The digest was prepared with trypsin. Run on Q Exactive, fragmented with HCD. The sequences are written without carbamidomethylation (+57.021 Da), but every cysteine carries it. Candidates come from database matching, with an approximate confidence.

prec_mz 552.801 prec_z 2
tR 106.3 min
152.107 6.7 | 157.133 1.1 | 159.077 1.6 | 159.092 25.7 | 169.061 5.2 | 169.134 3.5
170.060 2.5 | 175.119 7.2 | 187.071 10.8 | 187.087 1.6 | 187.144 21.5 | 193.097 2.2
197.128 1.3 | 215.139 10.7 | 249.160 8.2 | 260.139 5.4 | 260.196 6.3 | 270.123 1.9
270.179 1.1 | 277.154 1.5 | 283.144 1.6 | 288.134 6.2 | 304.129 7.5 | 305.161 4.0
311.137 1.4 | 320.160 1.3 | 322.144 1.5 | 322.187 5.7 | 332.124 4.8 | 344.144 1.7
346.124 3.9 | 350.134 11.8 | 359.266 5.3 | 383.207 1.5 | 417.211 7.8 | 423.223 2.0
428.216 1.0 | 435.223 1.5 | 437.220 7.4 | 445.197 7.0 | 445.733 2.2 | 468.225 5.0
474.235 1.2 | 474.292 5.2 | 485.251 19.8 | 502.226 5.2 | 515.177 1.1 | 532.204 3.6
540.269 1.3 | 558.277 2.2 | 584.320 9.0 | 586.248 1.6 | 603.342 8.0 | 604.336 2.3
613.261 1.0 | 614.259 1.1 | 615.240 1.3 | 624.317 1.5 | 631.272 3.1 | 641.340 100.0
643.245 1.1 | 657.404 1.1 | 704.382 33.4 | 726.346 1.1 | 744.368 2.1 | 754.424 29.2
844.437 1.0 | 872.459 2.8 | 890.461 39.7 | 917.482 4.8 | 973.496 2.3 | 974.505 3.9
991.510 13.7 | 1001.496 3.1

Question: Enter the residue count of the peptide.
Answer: The peptide is 9 residues long.

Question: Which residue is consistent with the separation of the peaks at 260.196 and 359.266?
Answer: A difference of 99.070 is observed; it matches valine (V), residue mass 99.068.

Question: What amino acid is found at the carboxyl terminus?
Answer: That is lysine (K).

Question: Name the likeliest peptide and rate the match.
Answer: LTWTEDVLK [99%]

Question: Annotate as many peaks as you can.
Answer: 890.461: y7, 704.382: y6, 159.092: W immonium, 187.144: a2, 991.510: y8, 215.139: b2, 437.220: y7-NH3++, 260.196: y2, 359.266: y3, 474.292: y4, 346.124: int(TED), 532.204: int(WTED), 872.459: y7-H2O, 973.496: y8-H2O, 445.733: y7++, 344.144: int(EDV), 383.207: b3-H2O, 197.128: b2-H2O
Another precursor seems to contribute: EGYIGVYFR (2+), giving 175.119: y1, 187.071: b2, 322.187: y2, 350.134: b3, 485.251: y3, 584.320: y4, 641.340: y5, 754.424: y6, 917.482: y7, 974.505: y8